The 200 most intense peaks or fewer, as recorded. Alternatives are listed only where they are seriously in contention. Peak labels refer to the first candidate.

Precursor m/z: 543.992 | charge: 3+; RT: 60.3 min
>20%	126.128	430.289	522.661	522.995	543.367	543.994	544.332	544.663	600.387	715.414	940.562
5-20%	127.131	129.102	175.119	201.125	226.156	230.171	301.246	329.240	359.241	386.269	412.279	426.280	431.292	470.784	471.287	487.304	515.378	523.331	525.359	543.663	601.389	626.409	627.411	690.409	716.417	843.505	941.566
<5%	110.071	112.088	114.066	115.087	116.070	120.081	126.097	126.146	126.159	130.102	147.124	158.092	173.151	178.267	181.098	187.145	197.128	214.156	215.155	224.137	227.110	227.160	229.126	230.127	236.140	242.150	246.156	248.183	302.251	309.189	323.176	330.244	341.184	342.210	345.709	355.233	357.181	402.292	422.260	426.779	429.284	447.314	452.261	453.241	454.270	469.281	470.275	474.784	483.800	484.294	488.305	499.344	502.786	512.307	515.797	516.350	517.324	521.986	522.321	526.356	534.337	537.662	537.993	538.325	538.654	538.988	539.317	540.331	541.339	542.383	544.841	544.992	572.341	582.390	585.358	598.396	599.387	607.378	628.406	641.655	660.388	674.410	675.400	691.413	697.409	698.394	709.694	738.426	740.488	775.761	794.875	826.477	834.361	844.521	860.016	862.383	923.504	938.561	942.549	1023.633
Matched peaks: parent³⁺ (543.994), parent³⁺ isotope (544.332), tag reporter (126.128), y6 (715.414), parent-CH4SO³⁺ (522.661), parent³⁺ 2nd isotope (544.663), parent-CH4SO³⁺ isotope (522.995), y5 (600.387), y1 (175.119), tag ion (230.171), y6 isotope (716.417), y4 (487.304), parent-CH4SO³⁺ 2nd isotope (523.331), y5 isotope (601.389), tag reporter (127.131), y3 (359.241), b2 (201.125), y2-NH3 (229.126), b7²⁺ (515.797), DIQ internal (357.181), parent-H2O³⁺ isotope (538.325), parent-H2O³⁺ (537.993), y2 (246.156), y1-NH3 (158.092), y3-NH3 (342.210), y4-NH3 (470.275), y6-H2O (697.409), y4 isotope (488.305), y6-NH3 (698.394), parent³⁺ 3rd isotope (544.992), y8²⁺ (585.358), y2-NH3 isotope (230.127), immonium R-NH3 (112.088), b8²⁺ (572.341), IQL internal (355.233)
Proposed peptide: VTIM(+15.99)PK(+229.16)DIQLAR
Certainty: 99%
Modified residues: oxidation on M4 and a TMT 6/10/11-plex tag on K6 | Molecular formula: C69[13C]4H129N18[15N]O20S | Monoisotopic mass: 1628.9487 Da | Intensity explained: 55% | Measured neutral mass: 1628.954 Da | Order not fixed by the main ion series: V1-T2, I3-M4, P5-K6

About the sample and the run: Species listed for the study: Homo sapiens and Rattus norvegicus. The digestion used Arg-C. Which instrument and fragmentation? Orbitrap Fusion Lumos and HCD.